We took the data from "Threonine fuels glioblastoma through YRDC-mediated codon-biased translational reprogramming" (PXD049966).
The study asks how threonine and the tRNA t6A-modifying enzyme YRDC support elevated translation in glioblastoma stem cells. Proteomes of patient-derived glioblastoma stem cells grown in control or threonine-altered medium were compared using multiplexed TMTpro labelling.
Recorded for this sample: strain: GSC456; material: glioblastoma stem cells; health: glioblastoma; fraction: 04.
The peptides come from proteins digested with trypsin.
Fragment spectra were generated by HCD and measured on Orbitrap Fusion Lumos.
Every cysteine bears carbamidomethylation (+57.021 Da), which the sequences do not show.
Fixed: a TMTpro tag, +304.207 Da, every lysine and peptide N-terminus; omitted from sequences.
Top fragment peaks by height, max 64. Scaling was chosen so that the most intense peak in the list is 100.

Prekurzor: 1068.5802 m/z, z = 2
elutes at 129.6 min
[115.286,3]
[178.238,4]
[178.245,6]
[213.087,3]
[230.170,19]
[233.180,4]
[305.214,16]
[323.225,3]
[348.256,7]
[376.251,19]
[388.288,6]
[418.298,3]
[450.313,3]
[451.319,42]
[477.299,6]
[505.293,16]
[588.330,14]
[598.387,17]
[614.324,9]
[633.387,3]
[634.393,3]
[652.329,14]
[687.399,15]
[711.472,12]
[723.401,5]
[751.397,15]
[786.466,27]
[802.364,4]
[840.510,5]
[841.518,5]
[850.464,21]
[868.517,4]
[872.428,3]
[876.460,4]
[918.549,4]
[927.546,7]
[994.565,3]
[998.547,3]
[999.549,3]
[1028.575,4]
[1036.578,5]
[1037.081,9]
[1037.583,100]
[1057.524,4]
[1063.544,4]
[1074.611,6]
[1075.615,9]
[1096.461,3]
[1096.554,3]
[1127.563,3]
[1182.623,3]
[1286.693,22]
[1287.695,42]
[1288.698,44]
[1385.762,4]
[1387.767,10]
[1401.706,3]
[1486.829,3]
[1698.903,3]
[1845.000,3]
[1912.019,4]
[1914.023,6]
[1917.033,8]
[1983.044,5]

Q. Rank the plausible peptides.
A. AEM[+15.9949]VVPDFSELFK, 99%

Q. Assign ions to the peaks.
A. whole tag = 305.214; a1 = 348.256; b1 = 376.251; y1 = 451.319; a2 = 477.299; b2 = 505.293; b3-CH4SO = 588.330; y2 = 598.387; b3 = 652.329; b4-CH4SO = 687.399; y3 = 711.472; a4 = 723.401; b4 = 751.397; b5-CH4SO = 786.466; y4 = 840.510; b5 = 850.464; y5 = 927.546; b7-CH4SO = 998.547; b7-CH4SO iso1 = 999.549; precursor-CH4SO++ = 1036.578; precursor-CH4SO++ iso1 = 1037.081; y6 = 1074.611; y8 = 1286.693; y9 = 1385.762

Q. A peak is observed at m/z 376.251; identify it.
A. It is b1 at m/z 376.251: the first residue (A), charge 1+.